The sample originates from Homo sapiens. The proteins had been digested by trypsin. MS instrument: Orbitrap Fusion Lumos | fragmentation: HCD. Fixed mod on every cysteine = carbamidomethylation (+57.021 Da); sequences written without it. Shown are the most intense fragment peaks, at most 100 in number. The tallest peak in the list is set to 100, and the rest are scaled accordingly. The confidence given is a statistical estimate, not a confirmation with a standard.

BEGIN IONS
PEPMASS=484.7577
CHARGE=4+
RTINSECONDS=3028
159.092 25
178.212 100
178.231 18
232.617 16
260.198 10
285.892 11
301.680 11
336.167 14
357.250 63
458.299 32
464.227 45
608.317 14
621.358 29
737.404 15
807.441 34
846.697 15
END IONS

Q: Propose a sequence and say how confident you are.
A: PTHQPPQTK(+114.04)WYTPIK - almost certain

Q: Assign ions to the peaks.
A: 357.250 (y_3), 464.227 (b_4), 807.441 (y_6), 458.299 (y_4), 621.358 (y_5), 159.092 (immonium W), 232.617 (b_4 2+), 336.167 (b_3), 260.198 (y_2)

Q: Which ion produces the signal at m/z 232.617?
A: m/z 232.617 is assigned as b_4 2+, that is, the first 4 residues (PTHQ), charge 2+.